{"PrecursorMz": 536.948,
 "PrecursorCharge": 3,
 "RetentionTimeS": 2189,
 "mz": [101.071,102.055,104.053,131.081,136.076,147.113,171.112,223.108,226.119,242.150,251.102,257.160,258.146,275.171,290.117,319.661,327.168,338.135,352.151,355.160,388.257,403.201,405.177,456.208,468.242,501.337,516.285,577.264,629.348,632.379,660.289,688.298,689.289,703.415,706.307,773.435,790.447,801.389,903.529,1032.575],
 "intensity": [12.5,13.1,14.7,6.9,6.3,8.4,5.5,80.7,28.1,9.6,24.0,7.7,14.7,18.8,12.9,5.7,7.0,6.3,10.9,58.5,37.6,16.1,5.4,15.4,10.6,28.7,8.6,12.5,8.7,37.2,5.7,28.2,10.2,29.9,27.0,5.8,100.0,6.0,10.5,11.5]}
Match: SYTPQEISAMILQK, probability 0.99
Calculated monoisotopic mass: 1607.8229 Da
Intensity explained: 92%
Bond coverage: 11 of 13
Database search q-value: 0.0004
Protein match: Chaperone protein DnaK (dnaK, A0A4P9CEY8)
Protein positions: 87-100
Taxon: Eubacterium maltosivorans
Measured neutral mass: 1607.822 Da
Fragment assignments:
147.113  y1
275.171  y2
388.257  y3
501.337  y4
632.379  y5
703.415  y6
790.447  y7
903.529  y8
1032.575  y9
629.348  y11^2+
251.102  b2
352.151  b3
577.264  b5
706.307  b6
257.160  y2-H2O
258.146  y2-NH3
688.298  b6-H2O
801.389  b7-H2O
223.108  a2
226.119  int. PQ
242.150  int. LQ
290.117  int. SAM
327.168  int. TPQ
355.160  int. PQE
403.201  int. ISAM
456.208  int. TPQE
468.242  int. PQEI
101.071  Q immonium
102.055  E immonium
104.053  M immonium
136.076  Y immonium

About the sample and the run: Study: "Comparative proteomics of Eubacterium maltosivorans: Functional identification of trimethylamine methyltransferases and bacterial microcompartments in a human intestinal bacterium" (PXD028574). Organism: Eubacterium maltosivorans. The sample: material: cells; medium: basal medium with 2.5 g/L peptone and 2.5 g/L yeast extract; time: late exponential phase. enzyme=trypsin. MS2 spectra: HCD, acquired on Orbitrap Exploris 480.